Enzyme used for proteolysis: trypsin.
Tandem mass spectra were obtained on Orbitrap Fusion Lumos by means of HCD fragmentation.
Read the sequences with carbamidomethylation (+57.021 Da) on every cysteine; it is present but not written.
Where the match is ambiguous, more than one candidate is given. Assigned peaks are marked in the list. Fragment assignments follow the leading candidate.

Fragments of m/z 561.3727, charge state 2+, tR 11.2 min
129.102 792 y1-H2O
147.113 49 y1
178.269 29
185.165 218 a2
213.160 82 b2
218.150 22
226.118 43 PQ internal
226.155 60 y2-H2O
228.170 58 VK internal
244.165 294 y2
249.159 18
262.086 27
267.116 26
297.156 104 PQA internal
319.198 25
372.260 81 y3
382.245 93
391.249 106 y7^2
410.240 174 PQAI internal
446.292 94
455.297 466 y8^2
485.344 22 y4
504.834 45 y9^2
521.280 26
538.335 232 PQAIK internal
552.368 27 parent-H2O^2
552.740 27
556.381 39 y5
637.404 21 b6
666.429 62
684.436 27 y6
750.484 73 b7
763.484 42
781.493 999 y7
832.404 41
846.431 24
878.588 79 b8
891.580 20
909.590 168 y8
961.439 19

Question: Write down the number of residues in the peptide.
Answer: The peptide is 10 residues long.

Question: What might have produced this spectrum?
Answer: LVKPQAIKPK
Conf.: high, 99%

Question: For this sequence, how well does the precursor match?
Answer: -2.1 ppm, based on a calculated m/z of 561.3739.

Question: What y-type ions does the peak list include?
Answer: y1, y2, y3, y4, y5, y6, y7, y8 and y9.

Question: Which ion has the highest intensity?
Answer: That's y7 at m/z 781.493, in other words the last 7 residues (PQAIKPK), charge 1+.

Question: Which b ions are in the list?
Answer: b2, b6, b7 and b8.